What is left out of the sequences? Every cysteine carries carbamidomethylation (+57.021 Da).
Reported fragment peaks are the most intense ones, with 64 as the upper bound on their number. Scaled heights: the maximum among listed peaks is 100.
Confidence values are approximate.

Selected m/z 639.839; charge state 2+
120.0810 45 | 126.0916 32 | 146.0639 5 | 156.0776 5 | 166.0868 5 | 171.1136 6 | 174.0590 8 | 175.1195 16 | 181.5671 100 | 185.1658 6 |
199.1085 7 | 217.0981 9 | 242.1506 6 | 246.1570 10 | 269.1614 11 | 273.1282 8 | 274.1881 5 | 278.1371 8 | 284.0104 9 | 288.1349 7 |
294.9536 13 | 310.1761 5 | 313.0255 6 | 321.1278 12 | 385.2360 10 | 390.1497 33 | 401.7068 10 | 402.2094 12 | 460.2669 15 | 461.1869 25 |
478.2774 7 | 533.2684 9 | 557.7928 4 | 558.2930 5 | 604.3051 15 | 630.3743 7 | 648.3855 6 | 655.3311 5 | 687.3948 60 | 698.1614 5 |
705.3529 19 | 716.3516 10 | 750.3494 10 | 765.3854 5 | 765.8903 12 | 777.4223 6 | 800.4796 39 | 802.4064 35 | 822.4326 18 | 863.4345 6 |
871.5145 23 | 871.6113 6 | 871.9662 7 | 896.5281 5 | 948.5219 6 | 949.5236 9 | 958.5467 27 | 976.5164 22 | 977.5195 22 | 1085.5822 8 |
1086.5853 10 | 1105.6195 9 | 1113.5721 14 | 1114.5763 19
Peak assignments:
* 175.1195 = y1 +R
* 274.1881 = y2 +V
* 460.2669 = y3 +W
* 630.3743 = y4 +K(ac)
* 687.3948 = y5 +G
* 800.4796 = y6 +L
* 871.5145 = y7 +A
* 958.5467 = y8 +S
* 1105.6195 = y9 +F
* 174.0590 = b1 +(ac)-M
* 321.1278 = b2 +F
* 390.1497 = b3-H2O
* 461.1869 = b4-H2O
* 146.0639 = a1
* 242.1506 = internal-ALG
* 120.0810 = imm(F)
* 126.0916 = imm(K(ac)-NH3)
Top candidate: (ac)-MFSALGK(ac)WVR 0.99
Explained intensity: 40%; Bond coverage: 9 of 9; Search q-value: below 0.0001; Protein match: Endoplasmic reticulum junction formation protein lunapark (LNP1, P38878); Measured neutral mass: 1277.663 Da

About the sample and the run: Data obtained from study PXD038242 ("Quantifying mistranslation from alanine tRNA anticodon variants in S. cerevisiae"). In terms of species, the sample is from Saccharomyces cerevisiae. Conditions of this sample: material: cells; medium: medium lacking leucine and uracil. The enzyme used for digestion was trypsin. Peptides were fragmented with HCD and the spectra were recorded on Orbitrap Eclipse.